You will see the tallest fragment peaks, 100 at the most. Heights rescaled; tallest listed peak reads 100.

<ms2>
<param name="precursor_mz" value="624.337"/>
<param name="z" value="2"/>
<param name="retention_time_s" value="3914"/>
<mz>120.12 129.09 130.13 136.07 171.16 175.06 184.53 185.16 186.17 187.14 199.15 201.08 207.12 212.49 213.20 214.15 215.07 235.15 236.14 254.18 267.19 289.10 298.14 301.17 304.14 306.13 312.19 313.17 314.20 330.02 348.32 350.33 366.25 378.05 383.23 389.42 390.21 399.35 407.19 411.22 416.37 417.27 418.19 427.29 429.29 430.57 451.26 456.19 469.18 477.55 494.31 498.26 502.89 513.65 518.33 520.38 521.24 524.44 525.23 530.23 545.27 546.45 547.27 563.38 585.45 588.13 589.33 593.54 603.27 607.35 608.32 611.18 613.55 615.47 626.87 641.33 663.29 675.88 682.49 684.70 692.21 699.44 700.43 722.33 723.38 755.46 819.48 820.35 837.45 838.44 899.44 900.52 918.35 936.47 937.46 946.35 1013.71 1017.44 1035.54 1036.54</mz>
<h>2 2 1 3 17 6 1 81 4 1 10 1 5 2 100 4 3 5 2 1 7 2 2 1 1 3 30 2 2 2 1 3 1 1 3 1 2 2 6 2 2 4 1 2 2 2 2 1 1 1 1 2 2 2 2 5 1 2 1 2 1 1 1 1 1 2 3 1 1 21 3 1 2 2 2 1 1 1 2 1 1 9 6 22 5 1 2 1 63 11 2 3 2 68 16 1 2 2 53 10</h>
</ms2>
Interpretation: VLVVDDSLTMR
Confidence: confident, 99%
PTMs: none; Chemical formula: C53H94N14O18S; Monoisotopic mass: 1246.6591 Da; Explained intensity: 75%; Precursor neutral mass: 1246.659 Da; Residues the ladder does not order: V1-L2
What each peak is: 175.06 (y1), 185.16 (a2), 213.20 (b2), 306.13 (y2), 312.19 (b3), 383.23 (a4), 407.19 (y3), 411.22 (b4), 518.33 (y9++), 520.38 (y4), 521.24 (y4 isotope), 589.33 (y5-H2O), 607.35 (y5), 608.32 (y5 isotope), 615.47 (p-H2O++), 722.33 (y6), 723.38 (y6 isotope), 819.48 (y7-H2O), 837.45 (y7), 838.44 (y7 isotope), 936.47 (y8), 937.46 (y8 isotope), 1035.54 (y9), 1036.54 (y9 isotope)

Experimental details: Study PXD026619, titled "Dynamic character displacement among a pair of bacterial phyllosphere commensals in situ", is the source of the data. Organisms in this study: Rhizobium sp. Leaf68 and Sphingomonas sp. Leaf257. Enzyme: trypsin. Data were collected with HCD fragmentation on Orbitrap Fusion. Expect fragment mass errors of up to 0.5 m/z.